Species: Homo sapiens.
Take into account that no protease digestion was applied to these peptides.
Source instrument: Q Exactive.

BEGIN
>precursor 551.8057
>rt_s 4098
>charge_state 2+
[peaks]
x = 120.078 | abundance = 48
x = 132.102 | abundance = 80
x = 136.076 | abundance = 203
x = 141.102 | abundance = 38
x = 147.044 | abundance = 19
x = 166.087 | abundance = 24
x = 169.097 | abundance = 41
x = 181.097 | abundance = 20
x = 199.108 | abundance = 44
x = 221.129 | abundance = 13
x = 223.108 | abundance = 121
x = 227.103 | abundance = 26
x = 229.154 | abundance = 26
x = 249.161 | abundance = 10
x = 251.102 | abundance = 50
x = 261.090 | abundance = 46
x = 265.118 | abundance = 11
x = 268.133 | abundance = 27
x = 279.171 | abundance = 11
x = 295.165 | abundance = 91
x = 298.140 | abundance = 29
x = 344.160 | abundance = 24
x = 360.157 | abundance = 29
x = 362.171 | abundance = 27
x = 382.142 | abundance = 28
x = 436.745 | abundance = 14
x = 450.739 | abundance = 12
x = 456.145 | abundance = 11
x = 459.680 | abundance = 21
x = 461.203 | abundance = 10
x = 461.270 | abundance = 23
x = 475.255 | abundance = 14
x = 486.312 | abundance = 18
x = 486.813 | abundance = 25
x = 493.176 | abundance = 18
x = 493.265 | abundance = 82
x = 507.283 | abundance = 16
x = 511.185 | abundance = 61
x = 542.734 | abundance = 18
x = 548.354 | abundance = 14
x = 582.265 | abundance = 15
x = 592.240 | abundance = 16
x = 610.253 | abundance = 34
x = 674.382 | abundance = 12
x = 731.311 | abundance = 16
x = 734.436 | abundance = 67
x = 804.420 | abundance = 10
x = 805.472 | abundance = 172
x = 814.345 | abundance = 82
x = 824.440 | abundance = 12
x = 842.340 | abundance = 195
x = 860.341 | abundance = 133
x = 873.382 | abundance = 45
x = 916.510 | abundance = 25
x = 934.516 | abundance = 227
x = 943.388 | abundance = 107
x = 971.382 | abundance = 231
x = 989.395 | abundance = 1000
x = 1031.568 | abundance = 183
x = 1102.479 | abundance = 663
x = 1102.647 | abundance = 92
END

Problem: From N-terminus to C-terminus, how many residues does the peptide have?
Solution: Number of residues: 9.

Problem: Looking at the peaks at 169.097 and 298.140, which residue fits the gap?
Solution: A residue mass of 129.043, that of glutamate (E), matches the observed gap of 129.043.

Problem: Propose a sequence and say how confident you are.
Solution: APEAWRLFL
Assignment confidence: 0.99
Lower-ranked matches: none

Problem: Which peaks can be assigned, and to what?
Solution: 132.102 [y1], 279.171 [y2], 548.354 [y4], 734.436 [y5], 805.472 [y6], 934.516 [y7], 1031.568 [y8], 169.097 [b2], 298.140 [b3], 824.440 [b7], 916.510 [y7-H2O], 507.283 [y8-H2O++], 141.102 [a2]
Another precursor seems to contribute: SYMEVPTYL, charge 2, m/z 551.76; its peaks: 251.102 [b2], 295.165 [y2], 382.142 [b3], 493.265 [y4], 511.185 [b4], 610.253 [b5]